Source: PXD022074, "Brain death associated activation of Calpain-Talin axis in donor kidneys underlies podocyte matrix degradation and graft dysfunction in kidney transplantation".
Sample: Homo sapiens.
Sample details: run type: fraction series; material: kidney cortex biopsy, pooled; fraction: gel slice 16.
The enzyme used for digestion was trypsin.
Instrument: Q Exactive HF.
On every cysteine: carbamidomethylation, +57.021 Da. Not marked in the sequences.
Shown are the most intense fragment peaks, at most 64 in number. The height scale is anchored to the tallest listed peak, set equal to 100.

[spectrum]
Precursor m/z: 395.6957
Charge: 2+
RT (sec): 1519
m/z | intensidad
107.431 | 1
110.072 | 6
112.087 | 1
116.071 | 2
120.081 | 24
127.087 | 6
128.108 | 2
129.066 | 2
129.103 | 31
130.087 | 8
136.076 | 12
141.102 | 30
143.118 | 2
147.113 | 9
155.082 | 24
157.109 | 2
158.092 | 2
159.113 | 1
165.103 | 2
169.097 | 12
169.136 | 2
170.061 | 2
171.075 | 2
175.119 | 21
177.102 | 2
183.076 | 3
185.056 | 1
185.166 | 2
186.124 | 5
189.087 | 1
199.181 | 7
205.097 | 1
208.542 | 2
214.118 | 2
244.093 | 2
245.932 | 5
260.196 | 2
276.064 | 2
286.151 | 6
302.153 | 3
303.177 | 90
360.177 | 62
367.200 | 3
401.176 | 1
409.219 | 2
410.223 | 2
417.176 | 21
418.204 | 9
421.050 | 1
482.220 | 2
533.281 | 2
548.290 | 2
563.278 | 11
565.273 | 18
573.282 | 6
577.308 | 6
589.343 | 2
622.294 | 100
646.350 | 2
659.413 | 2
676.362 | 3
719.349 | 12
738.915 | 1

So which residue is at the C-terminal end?
R, arginine.

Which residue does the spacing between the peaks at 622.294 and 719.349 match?
The two peaks differ by 97.055; this matches proline (P), residue mass 97.053.

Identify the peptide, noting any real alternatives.
APGFDQR [0.99]

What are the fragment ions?
112.087  imm R-NH3
120.081  imm F
127.087  int(PG-CO)
141.102  a2
155.082  int(PG)
157.109  y1-H2O
158.092  y1-NH3
169.097  b2
175.119  y1
177.102  int(GF-CO)
205.097  int(GF)
244.093  int(DQ)
286.151  y2-NH3
302.153  int(PGF)
303.177  y2
360.177  y6^2
401.176  y3-NH3
417.176  int(PGFD)
418.204  y3
565.273  y4
622.294  y5
719.349  y6

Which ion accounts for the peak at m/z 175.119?
At m/z 175.119: y1, corresponding to the last residue (R), charge 1+.

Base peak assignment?
m/z 622.294, ion y5, the last 5 residues (GFDQR), charge 1+.

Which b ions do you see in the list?
b2.